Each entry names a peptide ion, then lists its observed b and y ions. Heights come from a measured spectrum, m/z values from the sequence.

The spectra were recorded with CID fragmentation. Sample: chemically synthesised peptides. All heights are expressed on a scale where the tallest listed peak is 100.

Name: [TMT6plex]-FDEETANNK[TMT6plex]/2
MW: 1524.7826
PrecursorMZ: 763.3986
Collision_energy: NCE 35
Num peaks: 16
376.276 17 y1
377.239 21 b1
490.319 16 y2
492.266 100 b2
604.362 25 y3
621.308 31 b3
675.399 24 y4
750.351 31 b4
776.446 30 y5
851.398 17 b5
905.489 31 y6
922.436 15 b6
1034.532 66 y7
1036.479 23 b7
1149.558 23 y8
1150.521 28 b8

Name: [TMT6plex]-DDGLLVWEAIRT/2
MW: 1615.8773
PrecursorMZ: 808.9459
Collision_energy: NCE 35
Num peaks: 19
345.197 20 b1
388.208 8 y6²⁺
389.251 3 y3
460.224 100 b2
517.246 9 b3
589.330 6 y5
630.330 28 b4
743.414 50 b5
749.417 69 b11²⁺
775.410 25 y6
842.482 69 b6
874.478 17 y7
987.562 17 y8
1028.561 14 b7
1100.646 3 y9
1157.604 95 b8
1228.641 12 b9
1272.695 14 y11
1341.725 5 b10

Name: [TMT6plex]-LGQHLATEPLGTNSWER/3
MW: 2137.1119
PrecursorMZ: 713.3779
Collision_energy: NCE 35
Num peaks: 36
333.200 34 b4²⁺
389.742 39 b5²⁺
400.276 3 b2
425.261 44 b6²⁺
475.785 21 b7²⁺
481.738 2 y8²⁺
490.241 3 y3
528.334 22 b3
530.265 49 y9²⁺
540.306 83 b8²⁺
577.273 5 y4
588.832 10 b9²⁺
594.786 4 y10²⁺
645.374 14 b10²⁺
665.393 24 b4
673.885 18 b11²⁺
680.828 4 y12²⁺
691.316 27 y5
724.409 5 b12²⁺
737.370 4 y13²⁺
778.477 8 b5
781.430 9 b13²⁺
792.363 8 y6
805.900 3 y14²⁺
824.946 4 b14²⁺
849.514 33 b6
898.440 2 y16²⁺
917.986 2 b15²⁺
950.562 2 b7
962.469 7 y8
982.507 18 b16²⁺
1059.522 100 y9
1079.605 22 b8
1188.564 6 y10
1289.741 10 b10
1360.649 9 y12

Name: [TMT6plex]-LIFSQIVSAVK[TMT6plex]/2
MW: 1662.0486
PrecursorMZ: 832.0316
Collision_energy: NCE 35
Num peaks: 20
343.254 60 b1
376.276 70 y1
456.338 70 b2
475.344 39 y2
546.381 35 y3
603.407 52 b3
604.366 12 y9²⁺
633.413 98 y4
690.439 34 b4
732.482 100 y5
845.566 42 y6
931.581 99 b6
973.624 32 y7
1030.650 70 b7
1060.656 71 y8
1117.682 28 b8
1188.719 12 b9
1207.725 97 y9
1287.787 36 b10
1320.809 51 y10

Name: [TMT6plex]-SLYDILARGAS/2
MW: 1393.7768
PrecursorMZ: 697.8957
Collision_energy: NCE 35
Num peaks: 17
317.202 12 b1
390.210 3 y4
430.286 12 b2
461.247 5 y5
574.331 7 y6
581.345 48 b8²⁺
593.350 12 b3
609.856 13 b9²⁺
645.374 38 b10²⁺
687.415 80 y7
708.377 100 b4
802.442 10 y8
821.461 26 b5
934.545 18 b6
965.505 13 y9
1005.582 10 b7
1078.589 9 y10

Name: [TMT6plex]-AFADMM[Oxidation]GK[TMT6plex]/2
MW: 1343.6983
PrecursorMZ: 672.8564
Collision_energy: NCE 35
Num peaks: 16
301.207 13 b1
376.276 8 y1
433.297 11 y2
448.276 15 b2
449.222 3 y6²⁺
519.313 16 b3
522.756 1 y7²⁺
580.333 5 y3
634.340 100 b4
711.373 61 y4
765.380 11 b5
826.400 10 y5
897.437 13 y6
912.416 5 b6
969.437 3 b7
1044.506 14 y7

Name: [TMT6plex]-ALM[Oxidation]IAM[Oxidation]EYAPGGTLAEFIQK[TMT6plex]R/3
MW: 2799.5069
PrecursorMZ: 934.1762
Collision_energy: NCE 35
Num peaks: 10
460.798 3 y5²⁺
745.448 3 b5
773.519 19 y4
808.970 3 y13²⁺
890.501 6 y14²⁺
892.483 100 b6
1064.059 3 y17²⁺
1120.668 6 y7
1255.626 6 b9
1545.895 6 y12

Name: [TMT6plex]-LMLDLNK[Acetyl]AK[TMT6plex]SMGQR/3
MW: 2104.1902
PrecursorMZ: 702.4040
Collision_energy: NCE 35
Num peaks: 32
303.178 2 y2
343.254 49 b1
360.199 9 y3
468.268 7 y6²⁺
474.295 50 b2
491.239 10 y4
503.787 7 y7²⁺
550.323 21 b7²⁺
578.271 22 y5
585.841 4 b8²⁺
587.379 41 b3
588.840 23 y8²⁺
645.861 16 y9²⁺
702.406 2 b4
759.917 29 y11²⁺
764.470 55 b9²⁺
807.986 19 b10²⁺
815.490 17 b5
816.459 43 y12²⁺
873.507 19 b11²⁺
881.979 100 y13²⁺
902.017 12 b12²⁺
929.533 19 b6
935.529 13 y6
966.047 58 b13²⁺
1006.567 12 y7
1099.638 8 b7
1170.675 6 b8
1176.672 4 y8
1290.715 3 y9
1403.799 2 y10
1518.826 1 y11

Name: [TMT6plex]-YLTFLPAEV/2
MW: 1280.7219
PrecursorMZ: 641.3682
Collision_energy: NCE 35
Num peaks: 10
247.129 2 y2
415.219 57 y4
506.318 2 b2
528.303 18 y5
607.365 1 b3
675.371 1 y6
754.434 6 b4
867.518 100 b5
1035.608 5 b7
1164.650 1 b8

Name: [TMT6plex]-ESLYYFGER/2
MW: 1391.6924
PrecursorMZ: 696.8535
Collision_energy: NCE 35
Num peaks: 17
304.162 2 y2
359.213 35 b1
361.183 9 y3
417.693 1 y6²⁺
446.245 26 b2
474.235 6 y7²⁺
508.251 19 y4
559.329 47 b3
671.315 32 y5
722.392 83 b4
834.378 41 y6
885.456 100 b5
947.462 29 y7
1032.524 51 b6
1034.494 89 y8
1089.545 24 b7
1218.588 86 b8

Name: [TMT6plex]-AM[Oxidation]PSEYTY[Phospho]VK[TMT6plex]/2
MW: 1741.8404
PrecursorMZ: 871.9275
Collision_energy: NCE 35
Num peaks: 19
301.207 25 b1
376.276 45 y1
448.243 42 b2
475.344 13 y2
632.328 5 b4
648.310 1 y8²⁺
718.374 10 y3
721.827 5 y9²⁺
761.370 42 b5
819.422 23 y4
924.433 14 b6
982.485 45 y5
1025.481 6 b7
1111.527 4 y6
1198.559 16 y7
1268.511 6 b8
1295.612 100 y8
1367.579 27 b9
1442.648 9 y9